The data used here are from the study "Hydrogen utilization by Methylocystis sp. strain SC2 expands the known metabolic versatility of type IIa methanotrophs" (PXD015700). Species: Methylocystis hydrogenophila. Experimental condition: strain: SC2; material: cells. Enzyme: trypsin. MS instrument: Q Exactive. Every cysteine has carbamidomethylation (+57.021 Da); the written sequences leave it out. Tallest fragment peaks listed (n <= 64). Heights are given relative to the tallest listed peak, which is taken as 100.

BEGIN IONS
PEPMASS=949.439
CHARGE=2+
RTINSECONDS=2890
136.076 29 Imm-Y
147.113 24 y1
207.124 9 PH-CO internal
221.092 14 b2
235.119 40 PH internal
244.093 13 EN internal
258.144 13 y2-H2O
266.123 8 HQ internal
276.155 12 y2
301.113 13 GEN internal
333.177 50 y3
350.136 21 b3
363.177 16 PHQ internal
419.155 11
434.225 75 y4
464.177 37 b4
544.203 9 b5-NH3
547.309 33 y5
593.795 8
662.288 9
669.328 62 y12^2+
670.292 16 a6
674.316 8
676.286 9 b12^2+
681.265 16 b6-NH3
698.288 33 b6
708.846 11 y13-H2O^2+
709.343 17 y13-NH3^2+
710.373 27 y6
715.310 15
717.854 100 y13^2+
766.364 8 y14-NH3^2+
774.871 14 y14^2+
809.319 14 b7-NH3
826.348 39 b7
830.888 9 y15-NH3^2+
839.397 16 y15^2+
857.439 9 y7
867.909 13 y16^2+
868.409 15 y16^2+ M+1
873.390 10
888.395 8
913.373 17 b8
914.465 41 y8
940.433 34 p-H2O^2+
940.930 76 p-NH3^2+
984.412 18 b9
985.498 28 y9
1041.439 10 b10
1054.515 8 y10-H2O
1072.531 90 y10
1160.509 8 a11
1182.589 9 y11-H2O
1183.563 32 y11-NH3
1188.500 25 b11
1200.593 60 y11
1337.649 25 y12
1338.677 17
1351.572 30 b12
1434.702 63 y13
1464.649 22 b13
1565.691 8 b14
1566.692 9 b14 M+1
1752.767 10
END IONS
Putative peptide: YGENPHQSAGFYLTGEK, probability 0.99
Molecular formula: C85H120N22O28; Calculated mass: 1896.8642 Da; Explained intensity: 94%; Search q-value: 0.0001; Measured neutral mass: 1896.863 Da; Order not shown by the fragments: none